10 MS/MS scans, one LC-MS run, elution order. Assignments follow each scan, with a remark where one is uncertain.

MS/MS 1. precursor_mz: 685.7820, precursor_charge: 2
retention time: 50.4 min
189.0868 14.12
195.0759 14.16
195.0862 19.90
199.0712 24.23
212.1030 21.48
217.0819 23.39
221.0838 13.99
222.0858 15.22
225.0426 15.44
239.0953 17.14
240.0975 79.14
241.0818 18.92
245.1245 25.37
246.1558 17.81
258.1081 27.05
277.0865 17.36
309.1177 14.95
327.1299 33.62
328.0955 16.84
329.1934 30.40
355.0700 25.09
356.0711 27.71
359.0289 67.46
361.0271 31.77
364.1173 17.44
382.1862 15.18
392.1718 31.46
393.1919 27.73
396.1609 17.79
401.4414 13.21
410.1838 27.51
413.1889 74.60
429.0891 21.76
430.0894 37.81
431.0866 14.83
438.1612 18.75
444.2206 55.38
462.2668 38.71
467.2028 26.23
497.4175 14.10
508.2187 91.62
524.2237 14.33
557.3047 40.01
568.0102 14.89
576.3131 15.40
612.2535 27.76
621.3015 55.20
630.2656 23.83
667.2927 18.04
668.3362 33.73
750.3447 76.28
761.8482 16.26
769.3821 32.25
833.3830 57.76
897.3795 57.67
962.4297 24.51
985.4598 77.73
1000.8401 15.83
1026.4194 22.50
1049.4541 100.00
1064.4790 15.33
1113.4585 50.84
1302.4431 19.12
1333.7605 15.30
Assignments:
* 246.1558 = y2+ +AR
* 393.1919 = y3+ +M[Oxidation]
* 508.2187 = y4+ +D
* 621.3015 = y5+ +I
* 750.3447 = y6+ +E
* 897.3795 = y7+ +M[Oxidation]
* 1026.4194 = y8+ +E
* 1113.4585 = y9+ +S
* 258.1081 = b2+ +EQ
* 329.1934 = y3-CH4SO+
* 444.2206 = y4-CH4SO+
* 557.3047 = y5-CH4SO+
* 833.3830 = y7-CH4SO+
* 962.4297 = y8-CH4SO+
* 1049.4541 = y9-CH4SO+
* 612.2535 = y10-H2O++
* 240.0975 = b2-H2O+
* 241.0818 = b2-NH3+
* 327.1299 = b3-H2O+
* 364.1173 = SEM[Oxidation] internal
Assignment: EQSEM[Oxidation]EIDM[Oxidation]AR
Conf.: 0.99
Calculated mass: 1369.5490 Da | Source protein: LipD protein, putative (CT2049, Q8KAV2) | Location: 365-375 | Observed mass: 1369.549 Da

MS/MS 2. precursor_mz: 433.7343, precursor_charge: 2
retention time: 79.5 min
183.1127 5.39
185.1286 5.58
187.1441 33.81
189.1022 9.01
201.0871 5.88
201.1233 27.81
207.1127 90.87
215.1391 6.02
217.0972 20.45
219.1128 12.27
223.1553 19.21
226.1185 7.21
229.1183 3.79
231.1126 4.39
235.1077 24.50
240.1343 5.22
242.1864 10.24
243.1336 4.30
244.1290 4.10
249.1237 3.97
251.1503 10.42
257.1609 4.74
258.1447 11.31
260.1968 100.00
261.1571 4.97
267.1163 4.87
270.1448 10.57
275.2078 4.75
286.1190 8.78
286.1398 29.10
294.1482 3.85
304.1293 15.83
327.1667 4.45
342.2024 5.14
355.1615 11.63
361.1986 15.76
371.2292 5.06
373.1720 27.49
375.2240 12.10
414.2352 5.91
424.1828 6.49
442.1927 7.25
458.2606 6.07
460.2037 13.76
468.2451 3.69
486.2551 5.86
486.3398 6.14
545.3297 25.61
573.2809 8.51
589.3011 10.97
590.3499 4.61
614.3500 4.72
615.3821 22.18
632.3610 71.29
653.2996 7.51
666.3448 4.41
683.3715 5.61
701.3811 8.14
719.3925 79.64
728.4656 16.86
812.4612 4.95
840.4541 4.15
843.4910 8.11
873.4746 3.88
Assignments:
* 260.1968 = y2+ +LK
* 375.2240 = y3+ +D
* 545.3297 = y5+ +IG
* 632.3610 = y6+ +S
* 719.3925 = y7+ +S
* 235.1077 = b2+ +FS
* 242.1864 = y2-H2O+
* 414.2352 = y4-H2O+
* 614.3500 = y6-H2O+
* 701.3811 = y7-H2O+
* 217.0972 = b2-H2O+
* 304.1293 = b3-H2O+
* 207.1127 = a2+
* 294.1482 = a3+
* 183.1127 = SI-H2O internal
* 201.1233 = SI internal
* 229.1183 = DL internal
* 240.1343 = SIG-H2O internal
* 258.1447 = SIG internal
* 286.1398 = IGD internal
* 373.1720 = SIGD internal
Assignment: FSSIGDLK
Conf.: 0.99
Calculated mass: 865.4545 Da | Source protein: Beta sliding clamp (dnaN, Q8KGG7) | Location: 277-284 | Observed mass: 865.454 Da

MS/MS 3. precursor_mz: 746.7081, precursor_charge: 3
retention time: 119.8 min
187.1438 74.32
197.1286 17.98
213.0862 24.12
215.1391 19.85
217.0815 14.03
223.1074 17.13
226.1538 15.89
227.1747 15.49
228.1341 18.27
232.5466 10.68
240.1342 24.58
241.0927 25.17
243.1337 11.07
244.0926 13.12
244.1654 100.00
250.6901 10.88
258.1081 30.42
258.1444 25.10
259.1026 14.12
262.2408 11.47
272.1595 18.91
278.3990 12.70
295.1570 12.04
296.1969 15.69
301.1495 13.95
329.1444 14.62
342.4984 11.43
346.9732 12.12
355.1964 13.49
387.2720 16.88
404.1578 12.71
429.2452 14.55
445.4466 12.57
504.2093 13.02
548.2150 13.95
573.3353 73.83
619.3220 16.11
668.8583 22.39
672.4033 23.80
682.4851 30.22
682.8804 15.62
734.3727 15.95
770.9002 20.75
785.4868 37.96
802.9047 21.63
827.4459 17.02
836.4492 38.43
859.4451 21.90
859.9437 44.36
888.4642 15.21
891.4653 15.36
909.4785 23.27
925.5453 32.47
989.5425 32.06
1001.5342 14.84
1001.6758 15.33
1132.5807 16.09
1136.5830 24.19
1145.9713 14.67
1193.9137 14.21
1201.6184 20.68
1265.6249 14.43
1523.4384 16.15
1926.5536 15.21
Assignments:
* 244.1654 = y2+ +PK
* 429.2452 = y4+ +GQ
* 734.3727 = y12++
* 802.9047 = y13++ +H
* 859.4451 = y14++ +L
* 259.1026 = b3+ +NGS
* 226.1538 = y2-H2O+
* 355.1964 = y3-NH3+
* 770.9002 = y13-CH4SO++
* 827.4459 = y14-CH4SO++
* 241.0927 = b3-H2O+
* 404.1578 = b4-H2O+
* 504.2093 = b5-NH3+
* 859.9437 = y14++ 13C
Assignment: NGSYVLHRPLFM[Oxidation]YTNGQPK
Conf.: 0.90
Calculated mass: 2237.1052 Da | Source protein: Phosphate-binding protein (CT0895, Q8KDZ9) | Location: 225-243 | Observed mass: 2237.102 Da
Further peaks fit a co-eluting peptide: LNEM[Oxidation]GM[Oxidation]LVGEIVR (2+, m/z 746.88): b2+ 228.1341, y3+ 387.2720, y5+ 573.3353, y6+ 672.4033, y7+ 785.4868, y9+ 989.5425, y10+ 1136.5830, y11+ 1265.6249

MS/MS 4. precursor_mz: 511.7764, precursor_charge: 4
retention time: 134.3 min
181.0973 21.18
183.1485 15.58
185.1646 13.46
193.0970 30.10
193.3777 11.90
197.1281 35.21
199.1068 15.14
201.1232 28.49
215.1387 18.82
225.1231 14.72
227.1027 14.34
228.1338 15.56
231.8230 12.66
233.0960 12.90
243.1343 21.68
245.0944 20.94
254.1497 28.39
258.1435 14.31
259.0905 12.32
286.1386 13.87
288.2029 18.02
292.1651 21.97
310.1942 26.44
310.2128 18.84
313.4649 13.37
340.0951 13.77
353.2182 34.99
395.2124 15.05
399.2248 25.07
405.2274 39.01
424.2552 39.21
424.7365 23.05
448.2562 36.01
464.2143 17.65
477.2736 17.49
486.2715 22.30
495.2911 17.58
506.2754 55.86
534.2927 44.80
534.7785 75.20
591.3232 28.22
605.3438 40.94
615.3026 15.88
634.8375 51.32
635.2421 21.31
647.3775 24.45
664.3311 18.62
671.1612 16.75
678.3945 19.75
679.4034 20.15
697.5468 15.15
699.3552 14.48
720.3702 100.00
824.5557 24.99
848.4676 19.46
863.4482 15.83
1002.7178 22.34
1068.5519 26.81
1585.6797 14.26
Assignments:
* 405.2274 = y3+ +MVR
* 506.2754 = y4+ +T
* 605.3438 = y5+ +V
* 720.3702 = y6+ +D
* 848.4676 = y7+ +K
* 424.7365 = y7++
* 1068.5519 = y9+ +GY
* 534.7785 = y9++
* 591.3232 = y10++ +L
* 634.8375 = y11++ +S
* 699.3552 = y12++ +E
* 292.1651 = b2+ +YK
* 534.2927 = b4+ +EI
* 647.3775 = b5+ +L
* 863.4482 = b7+ +ES
* 258.1435 = SLG internal
* 464.2143 = GYKD internal
Assignment: YKEILESLGYKDVTMVR
Conf.: 0.99
Calculated mass: 2043.0711 Da | Source protein: Bacteriochlorophyllide d C-20 methyltransferase (bchU, Q8KGE0) | Location: 310-326 | Observed mass: 2043.076 Da

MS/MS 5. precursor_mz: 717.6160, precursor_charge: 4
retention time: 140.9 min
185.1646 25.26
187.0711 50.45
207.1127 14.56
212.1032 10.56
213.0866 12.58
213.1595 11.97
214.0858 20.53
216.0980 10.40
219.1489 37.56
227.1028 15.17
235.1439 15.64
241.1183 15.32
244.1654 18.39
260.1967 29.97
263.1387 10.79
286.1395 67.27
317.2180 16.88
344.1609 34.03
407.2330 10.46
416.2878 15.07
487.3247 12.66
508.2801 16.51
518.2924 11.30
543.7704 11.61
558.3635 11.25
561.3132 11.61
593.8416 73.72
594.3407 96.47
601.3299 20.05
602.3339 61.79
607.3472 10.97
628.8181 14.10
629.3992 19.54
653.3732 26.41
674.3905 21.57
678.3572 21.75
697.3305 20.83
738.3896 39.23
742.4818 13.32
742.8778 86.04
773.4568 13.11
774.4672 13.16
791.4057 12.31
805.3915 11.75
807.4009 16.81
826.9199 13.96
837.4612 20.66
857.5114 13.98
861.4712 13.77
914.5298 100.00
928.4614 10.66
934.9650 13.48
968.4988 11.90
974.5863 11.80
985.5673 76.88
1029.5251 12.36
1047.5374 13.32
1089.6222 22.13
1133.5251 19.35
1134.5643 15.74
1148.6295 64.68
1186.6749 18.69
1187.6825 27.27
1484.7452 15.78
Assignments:
* 260.1967 = y2+ +LK
* 407.2330 = y3+ +M[Oxidation]
* 508.2801 = y4+ +T
* 607.3472 = y5+ +V
* 738.3896 = y6+ +M
* 837.4612 = y7+ +V
* 213.1595 = b2+ +VI
* 678.3572 = b6+
* 543.7704 = b10++
* 628.8181 = b12++ +LG
* 1484.7452 = b14+ +LD
* 742.8778 = b14++
* 791.4057 = b15++ +P
* 826.9199 = b16++ +A
* 674.3905 = y6-CH4SO+
* 773.4568 = y7-CH4SO+
* 185.1646 = a2+
* 774.4672 = y7-CH4SO+ 13C
Assignment: VIAEHQPSSHLGLDPATNYVMVTM[Oxidation]LK
Conf.: 0.99
Calculated mass: 2866.4357 Da | Source protein: Penicillin-binding protein 1 (ponA, Q8KFZ4) | Location: 553-578 | Observed mass: 2866.435 Da
Further peaks fit a co-eluting peptide: DAVYAGDIAAAVGLK (2+, m/z 717.39): b2+ 187.0711, b3+ 286.1395, y3+ 317.2180, y4+ 416.2878, y5+ 487.3247, y6+ 558.3635, y7+ 629.3992, y8+ 742.4818, y9+ 857.5114, y10+ 914.5298, y11+ 985.5673, y12+ 1148.6295

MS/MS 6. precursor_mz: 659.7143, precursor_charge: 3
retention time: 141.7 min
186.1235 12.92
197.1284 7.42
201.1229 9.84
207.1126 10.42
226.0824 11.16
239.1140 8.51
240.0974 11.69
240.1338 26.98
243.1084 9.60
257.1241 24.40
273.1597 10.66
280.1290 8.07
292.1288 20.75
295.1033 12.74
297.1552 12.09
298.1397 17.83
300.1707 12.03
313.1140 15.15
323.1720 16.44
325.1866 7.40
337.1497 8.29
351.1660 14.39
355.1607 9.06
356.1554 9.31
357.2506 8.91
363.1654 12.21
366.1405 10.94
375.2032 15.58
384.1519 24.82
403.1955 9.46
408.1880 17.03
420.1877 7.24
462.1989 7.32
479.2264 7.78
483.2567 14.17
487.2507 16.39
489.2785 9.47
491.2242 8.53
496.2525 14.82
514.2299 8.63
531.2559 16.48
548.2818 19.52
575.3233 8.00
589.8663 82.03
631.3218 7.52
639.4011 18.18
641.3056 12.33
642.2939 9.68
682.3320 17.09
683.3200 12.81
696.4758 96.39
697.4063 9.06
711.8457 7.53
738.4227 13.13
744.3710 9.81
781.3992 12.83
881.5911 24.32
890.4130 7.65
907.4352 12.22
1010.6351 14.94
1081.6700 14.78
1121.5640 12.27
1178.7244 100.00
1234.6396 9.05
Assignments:
* 696.4758 = y6+
* 881.5911 = y8+ +GK
* 1010.6351 = y9+ +E
* 1081.6700 = y10+ +A
* 1178.7244 = y11+ +P
* 589.8663 = y11++
* 639.4011 = y12++ +V
* 243.1084 = b2+ +QN
* 226.0824 = b2-NH3+
* 313.1140 = b3-NH3+
* 384.1519 = b4-NH3+
* 496.2525 = b5-H2O+
* 682.3320 = b6-H2O+
* 683.3200 = b6-NH3+
* 781.3992 = b7-H2O+
* 186.1235 = GK internal
* 197.1284 = VP internal
* 280.1290 = PAE-H2O internal
* 298.1397 = PAE internal
* 300.1707 = LW internal
* 355.1607 = PAEG internal
* 483.2567 = PAEGK internal
Assignment: QNSALWVPAEGKPVLLVR
Conf.: 0.90
Calculated mass: 1976.1207 Da | Source protein: Peptidase, M24 family protein (CT2145, Q8KAL1) | Location: 41-58 | Observed mass: 1976.121 Da

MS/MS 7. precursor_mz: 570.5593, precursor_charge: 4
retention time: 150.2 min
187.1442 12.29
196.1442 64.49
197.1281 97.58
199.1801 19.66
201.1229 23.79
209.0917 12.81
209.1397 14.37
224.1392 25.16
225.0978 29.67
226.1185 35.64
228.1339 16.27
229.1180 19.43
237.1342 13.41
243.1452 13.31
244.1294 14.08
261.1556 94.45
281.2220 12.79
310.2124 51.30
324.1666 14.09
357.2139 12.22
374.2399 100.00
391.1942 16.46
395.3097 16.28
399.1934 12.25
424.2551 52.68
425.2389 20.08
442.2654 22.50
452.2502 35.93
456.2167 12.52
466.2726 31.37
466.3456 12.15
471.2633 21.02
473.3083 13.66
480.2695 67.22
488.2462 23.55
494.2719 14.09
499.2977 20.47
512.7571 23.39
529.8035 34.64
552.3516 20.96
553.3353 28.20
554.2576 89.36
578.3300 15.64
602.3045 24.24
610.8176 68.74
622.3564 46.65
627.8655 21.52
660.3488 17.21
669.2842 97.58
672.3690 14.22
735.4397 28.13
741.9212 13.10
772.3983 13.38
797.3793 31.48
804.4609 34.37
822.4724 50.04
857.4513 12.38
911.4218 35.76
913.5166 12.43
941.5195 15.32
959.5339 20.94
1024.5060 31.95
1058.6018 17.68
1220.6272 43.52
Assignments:
* 391.1942 = y3+ +TDR
* 554.2576 = y4+ +Y
* 669.2842 = y5+ +D
* 797.3793 = y6+ +K
* 399.1934 = y6++
* 911.4218 = y7+ +N
* 456.2167 = y7++
* 1024.5060 = y8+ +L
* 512.7571 = y8++
* 1220.6272 = y10+ +PV
* 610.8176 = y10++
* 660.3488 = y11++ +V
* 772.3983 = y13++ +SH
* 857.4513 = y15++ +GL
* 741.9212 = b14++
* 602.3045 = y10-NH3++
* 197.1281 = a2+
* 310.2124 = a3+
* 324.1666 = SHV internal
* 424.2551 = PVLN internal
* 552.3516 = PVLNK internal
Assignment: [Gln->pyro-Glu]-QILDLGLSHVPVLNKDYTDR
Conf.: 0.90
Calculated mass: 2278.1957 Da | Source protein: Glutamine synthetase (glnA, Q8KCK4) | Location: 423-442 | Observed mass: 2278.208 Da

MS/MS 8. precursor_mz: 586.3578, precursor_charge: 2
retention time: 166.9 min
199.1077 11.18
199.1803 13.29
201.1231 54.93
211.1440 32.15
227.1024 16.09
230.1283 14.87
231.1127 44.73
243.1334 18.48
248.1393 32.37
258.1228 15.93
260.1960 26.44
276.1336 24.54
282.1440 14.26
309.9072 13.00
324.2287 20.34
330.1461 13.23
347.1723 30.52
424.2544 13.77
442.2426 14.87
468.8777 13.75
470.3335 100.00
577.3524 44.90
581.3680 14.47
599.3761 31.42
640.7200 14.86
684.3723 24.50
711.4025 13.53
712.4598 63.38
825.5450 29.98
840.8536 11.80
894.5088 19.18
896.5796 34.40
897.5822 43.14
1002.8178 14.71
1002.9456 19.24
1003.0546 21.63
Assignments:
* 260.1960 = y2+ +LK
* 470.3335 = y4+ +PL
* 599.3761 = y5+ +E
* 712.4598 = y6+ +L
* 825.5450 = y7+ +L
* 896.5796 = y8+ +A
* 276.1336 = b2+ +QF
* 347.1723 = b3+ +A
* 581.3680 = y5-H2O+
* 258.1228 = b2-H2O+
* 330.1461 = b3-NH3+
* 442.2426 = b4-H2O+
* 684.3723 = b6-H2O+
* 894.5088 = b8-H2O+
* 248.1393 = a2+
* 577.3524 = precursor-H2O++
* 199.1077 = EP-CO internal
* 211.1440 = PL internal
* 227.1024 = EP internal
* 243.1334 = LE internal
* 324.2287 = PLL internal
Assignment: QFALLEPLLK
Conf.: 0.99
Calculated mass: 1170.7012 Da | Source protein: 16S rRNA (cytosine(967)-C(5))-methyltransferase (sun, Q8KES9) | Location: 219-228 | Observed mass: 1170.701 Da

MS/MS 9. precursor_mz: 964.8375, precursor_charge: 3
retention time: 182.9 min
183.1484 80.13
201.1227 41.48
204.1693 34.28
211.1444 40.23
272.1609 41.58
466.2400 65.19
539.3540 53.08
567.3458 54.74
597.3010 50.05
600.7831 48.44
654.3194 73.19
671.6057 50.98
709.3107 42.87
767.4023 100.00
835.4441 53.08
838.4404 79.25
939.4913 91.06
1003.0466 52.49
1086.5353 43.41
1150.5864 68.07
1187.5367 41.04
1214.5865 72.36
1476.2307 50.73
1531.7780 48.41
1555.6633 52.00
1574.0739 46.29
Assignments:
* 466.2400 = y4+
* 654.3194 = y6+ +ST
* 767.4023 = y7+ +L
* 838.4404 = y8+ +A
* 939.4913 = y9+ +T
* 1214.5865 = y12+ +GAM[Oxidation]
* 1150.5864 = y12-CH4SO+
* 1531.7780 = y16-CH4SO+
* 272.1609 = TVA internal
* 567.3458 = PLVSGL internal
Assignment: ASGMTVAPLVSGLINGPLGAM[Oxidation]TALSTGFSR
Conf.: 0.60
Observed mass: 2891.491 Da

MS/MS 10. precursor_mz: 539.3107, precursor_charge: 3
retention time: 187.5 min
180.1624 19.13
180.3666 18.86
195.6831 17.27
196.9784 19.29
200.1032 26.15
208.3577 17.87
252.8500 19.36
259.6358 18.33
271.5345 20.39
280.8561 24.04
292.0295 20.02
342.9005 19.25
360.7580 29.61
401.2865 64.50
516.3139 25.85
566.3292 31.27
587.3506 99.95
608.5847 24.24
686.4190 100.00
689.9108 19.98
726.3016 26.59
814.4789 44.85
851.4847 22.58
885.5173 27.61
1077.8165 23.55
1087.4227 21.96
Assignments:
* 401.2865 = y3+ +LIR
* 516.3139 = y4+ +D
* 587.3506 = y5+ +A
* 686.4190 = y6+ +V
* 814.4789 = y7+ +Q
* 885.5173 = y8+ +A
* 566.3292 = b6-H2O+
* 200.1032 = AQ internal
Assignment: QTVLAAFAQVADLIR
Conf.: 0.90
Calculated mass: 1614.9093 Da | Source protein: ABC-type export system, outer membrane channel protein (CT0554, Q8KEX8) | Location: 398-412 | Observed mass: 1614.910 Da

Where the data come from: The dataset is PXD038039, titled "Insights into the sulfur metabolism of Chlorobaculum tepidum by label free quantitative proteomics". organism=Chlorobaculum tepidum TLS. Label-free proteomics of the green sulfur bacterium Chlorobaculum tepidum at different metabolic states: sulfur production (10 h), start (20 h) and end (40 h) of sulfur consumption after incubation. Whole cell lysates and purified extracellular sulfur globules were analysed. Recorded for this sample: material: whole cell lysate; time: 40 hours post incubation. The sample was digested using trypsin. Ion dissociation was performed by HCD.